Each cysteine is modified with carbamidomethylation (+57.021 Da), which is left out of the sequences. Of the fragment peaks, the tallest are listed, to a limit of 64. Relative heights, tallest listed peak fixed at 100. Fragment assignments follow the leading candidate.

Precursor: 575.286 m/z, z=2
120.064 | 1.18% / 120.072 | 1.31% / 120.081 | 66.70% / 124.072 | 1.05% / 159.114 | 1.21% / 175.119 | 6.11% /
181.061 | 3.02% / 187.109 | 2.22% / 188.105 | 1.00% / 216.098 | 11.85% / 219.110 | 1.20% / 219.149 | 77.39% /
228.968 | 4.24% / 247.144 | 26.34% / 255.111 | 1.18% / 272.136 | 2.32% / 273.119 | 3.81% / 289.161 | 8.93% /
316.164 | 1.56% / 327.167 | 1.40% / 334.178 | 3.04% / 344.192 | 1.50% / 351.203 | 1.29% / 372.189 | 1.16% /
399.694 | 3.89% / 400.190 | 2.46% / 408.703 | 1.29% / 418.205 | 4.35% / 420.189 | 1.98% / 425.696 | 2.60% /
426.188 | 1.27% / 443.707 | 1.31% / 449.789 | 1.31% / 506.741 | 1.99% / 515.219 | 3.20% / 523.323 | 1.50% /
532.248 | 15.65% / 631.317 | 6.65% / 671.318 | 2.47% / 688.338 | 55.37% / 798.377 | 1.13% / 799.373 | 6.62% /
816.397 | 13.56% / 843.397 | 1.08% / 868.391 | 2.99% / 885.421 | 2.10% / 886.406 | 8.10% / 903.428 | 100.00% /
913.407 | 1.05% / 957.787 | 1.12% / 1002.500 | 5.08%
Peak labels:
  175.119 y1 +R
  289.161 y2 +N
  418.205 y3 +E
  532.248 y4 +N
  631.317 y5 +V
  316.164 y5²⁺
  688.338 y6 +G
  816.397 y7 +Q
  408.703 y7²⁺
  903.428 y8 +S
  1002.500 y9 +V
  247.144 b2 +FV
  334.178 b3 +S
  272.136 y2-NH3
  400.190 y3-H2O
  515.219 y4-NH3
  671.318 y6-NH3
  798.377 y7-H2O
  799.373 y7-NH3
  399.694 y7-H2O²⁺
  885.421 y8-H2O
  886.406 y8-NH3
  443.707 y8-NH3²⁺
  843.397 b8-H2O
  219.149 a2
  159.114 VS-CO internal
  187.109 VS internal
  188.105 SQ-CO internal
  216.098 SQ internal
  255.111 SQG-H2O internal
  273.119 SQG internal
  372.189 VSQG internal
  120.081 imm(F)
Likeliest peptide: FVSQGVNENR
Probability correct: 99%
Competing matches: none
Mods: none | Elemental formula: C48H76N16O17 | Monoisotopic mass: 1148.5574 Da | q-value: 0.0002 | Stretches of unproven order: none

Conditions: Sample details: organism: Metallosphaera javensis; material: whole cells; treatment: none (host monoculture). Proteins were proteolysed with trypsin. MS instrument: Orbitrap Exploris 480 | fragmentation: HCD.